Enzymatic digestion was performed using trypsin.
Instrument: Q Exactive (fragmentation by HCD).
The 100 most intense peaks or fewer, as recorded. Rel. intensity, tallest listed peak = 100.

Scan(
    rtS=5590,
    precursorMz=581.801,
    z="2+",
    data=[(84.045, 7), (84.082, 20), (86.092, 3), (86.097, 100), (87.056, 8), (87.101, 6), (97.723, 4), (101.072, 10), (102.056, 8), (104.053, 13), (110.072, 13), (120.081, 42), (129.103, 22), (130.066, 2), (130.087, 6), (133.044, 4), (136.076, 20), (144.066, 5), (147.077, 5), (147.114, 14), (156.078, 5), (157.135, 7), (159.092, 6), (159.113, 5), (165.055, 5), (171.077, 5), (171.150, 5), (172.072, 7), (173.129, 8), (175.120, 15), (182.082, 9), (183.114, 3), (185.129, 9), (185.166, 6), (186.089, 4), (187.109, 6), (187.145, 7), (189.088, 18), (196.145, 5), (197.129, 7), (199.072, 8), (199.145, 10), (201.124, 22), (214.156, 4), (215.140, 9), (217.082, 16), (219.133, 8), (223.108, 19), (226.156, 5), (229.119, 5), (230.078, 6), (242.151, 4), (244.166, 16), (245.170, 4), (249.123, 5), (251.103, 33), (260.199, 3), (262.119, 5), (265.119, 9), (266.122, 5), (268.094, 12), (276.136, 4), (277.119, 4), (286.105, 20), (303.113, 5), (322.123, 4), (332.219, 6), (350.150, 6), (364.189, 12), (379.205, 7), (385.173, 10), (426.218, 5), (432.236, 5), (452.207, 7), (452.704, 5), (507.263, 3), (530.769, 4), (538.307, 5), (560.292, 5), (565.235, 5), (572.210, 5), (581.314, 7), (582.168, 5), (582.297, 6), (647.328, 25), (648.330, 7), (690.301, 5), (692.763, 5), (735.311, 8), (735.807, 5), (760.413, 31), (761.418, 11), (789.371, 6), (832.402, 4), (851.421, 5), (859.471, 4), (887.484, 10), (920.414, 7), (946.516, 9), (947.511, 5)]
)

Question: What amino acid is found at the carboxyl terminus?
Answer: Arginine, written R.

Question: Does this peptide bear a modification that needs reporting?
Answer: No, none to report.

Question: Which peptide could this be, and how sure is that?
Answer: DTSVLSQWAR
Probability correct: 0.99

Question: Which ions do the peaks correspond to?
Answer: 175.120 is y1+, 432.236 is y3+, 560.292 is y4+, 647.328 is y5+, 760.413 is y6+, 946.516 is y8+, 217.082 is b2+, 199.072 is b2-H2O+, 286.105 is b3-H2O+, 385.173 is b4-H2O+, 189.088 is a2+, 84.045 is Imm-Q-NH3, 86.097 is Imm-L/I, 101.072 is Imm-Q, 159.092 is Imm-W, 87.101 is Imm-L/I 13C, 648.330 is y5+ 13C, 761.418 is y6+ 13C, 947.511 is y8+ 13C

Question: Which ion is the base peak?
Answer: m/z 86.097 is assigned as Imm-L/I, that is, the immonium ion of leucine or isoleucine.